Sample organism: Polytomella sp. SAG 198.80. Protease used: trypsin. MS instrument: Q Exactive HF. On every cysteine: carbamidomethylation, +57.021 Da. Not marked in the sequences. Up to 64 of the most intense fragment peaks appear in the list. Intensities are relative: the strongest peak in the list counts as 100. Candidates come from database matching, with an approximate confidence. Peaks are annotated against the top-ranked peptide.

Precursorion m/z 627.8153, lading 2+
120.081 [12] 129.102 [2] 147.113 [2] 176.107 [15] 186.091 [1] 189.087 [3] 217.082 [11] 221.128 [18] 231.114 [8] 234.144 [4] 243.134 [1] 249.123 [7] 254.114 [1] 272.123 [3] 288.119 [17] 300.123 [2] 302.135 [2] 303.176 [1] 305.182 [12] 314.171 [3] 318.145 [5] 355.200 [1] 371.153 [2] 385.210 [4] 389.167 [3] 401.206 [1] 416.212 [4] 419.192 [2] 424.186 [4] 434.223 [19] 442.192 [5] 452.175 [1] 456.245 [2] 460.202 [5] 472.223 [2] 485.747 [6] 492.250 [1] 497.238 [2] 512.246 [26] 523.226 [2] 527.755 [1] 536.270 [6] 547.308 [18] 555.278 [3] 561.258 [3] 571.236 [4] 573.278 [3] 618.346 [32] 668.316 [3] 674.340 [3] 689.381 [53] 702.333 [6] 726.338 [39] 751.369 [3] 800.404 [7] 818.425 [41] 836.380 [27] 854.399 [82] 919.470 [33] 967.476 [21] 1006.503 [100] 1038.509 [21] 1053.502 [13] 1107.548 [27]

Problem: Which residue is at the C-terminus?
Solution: The residue is lysine (K).

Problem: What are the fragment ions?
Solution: y1 +K (147.113), y2 +S (234.144), y3 +A (305.182), y4 +E (434.223), y5 +L (547.308), y6 +A (618.346), y7 +A (689.381), y8 +E (818.425), y9 +T (919.470), y10 +S (1006.503), y11 +T (1107.548), b2 +FT (249.123), y1-H2O (129.102), y4-H2O (416.212), y8-NH3²⁺ (401.206), b2-H2O (231.114), b3-H2O (318.145), b4-H2O (419.192), a2 (221.128), int(TS) (189.087), int(LE) (243.134), int(EAA-H2O) (254.114), int(EAA) (272.123), int(EAS) (288.119), int(TEA) (302.135), int(ALE) (314.171), int(EAAL) (385.210), int(STEA) (389.167), imm F (120.081)

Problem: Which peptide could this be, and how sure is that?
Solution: FTSTEAALEASK
ID confidence: 99%
Competing matches: none in contention

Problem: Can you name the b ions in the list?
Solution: b2.

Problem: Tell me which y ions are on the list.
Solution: y1, y2, y3, y4, y5, y6, y7, y8, y9, y10 and y11.

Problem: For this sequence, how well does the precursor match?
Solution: The theoretical m/z is 627.8142, which gives an error of +1.7 ppm.